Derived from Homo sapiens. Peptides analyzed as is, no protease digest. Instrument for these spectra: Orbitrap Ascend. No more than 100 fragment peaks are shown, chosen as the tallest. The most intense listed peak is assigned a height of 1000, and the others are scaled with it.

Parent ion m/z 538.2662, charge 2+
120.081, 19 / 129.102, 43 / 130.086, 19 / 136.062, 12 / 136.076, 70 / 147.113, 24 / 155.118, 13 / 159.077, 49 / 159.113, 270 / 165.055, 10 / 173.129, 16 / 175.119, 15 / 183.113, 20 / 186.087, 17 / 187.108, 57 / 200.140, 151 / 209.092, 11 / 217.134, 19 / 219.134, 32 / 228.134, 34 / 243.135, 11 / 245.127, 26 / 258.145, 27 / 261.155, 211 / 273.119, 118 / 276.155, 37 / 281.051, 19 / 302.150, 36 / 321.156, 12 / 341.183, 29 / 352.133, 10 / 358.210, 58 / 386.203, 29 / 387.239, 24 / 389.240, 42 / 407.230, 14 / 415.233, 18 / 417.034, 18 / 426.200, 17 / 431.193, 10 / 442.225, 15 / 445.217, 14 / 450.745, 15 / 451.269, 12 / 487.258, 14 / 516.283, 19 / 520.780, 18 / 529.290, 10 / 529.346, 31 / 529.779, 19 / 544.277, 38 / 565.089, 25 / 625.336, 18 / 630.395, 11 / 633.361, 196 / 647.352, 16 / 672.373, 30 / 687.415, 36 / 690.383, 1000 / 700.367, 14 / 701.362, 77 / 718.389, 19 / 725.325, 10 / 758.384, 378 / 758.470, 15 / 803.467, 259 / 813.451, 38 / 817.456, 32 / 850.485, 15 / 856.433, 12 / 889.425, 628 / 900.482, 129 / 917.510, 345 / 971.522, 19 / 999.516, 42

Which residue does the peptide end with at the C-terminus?
R, arginine.

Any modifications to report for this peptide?
No modification to report.

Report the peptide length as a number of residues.
9 residues.

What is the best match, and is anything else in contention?
SVMGYSIYR, 98%

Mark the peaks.
175.119 y1 +R; 451.269 y3 +IY; 701.362 y5 +YS; 758.384 y6 +G; 889.425 y7 +M; 445.217 y7^2; 187.108 b2 +SV; 321.156 y2-NH3; 159.113 a2; 352.133 internal-MGY; 136.076 Imm-Y
Probably co-isolated: SANIGPFLEK [z=2] - 147.113 y1; 159.077 b2; 273.119 b3; 276.155 y2; 386.203 b4; 389.240 y3; 633.361 y5; 690.383 y6; 803.467 y7; 917.510 y8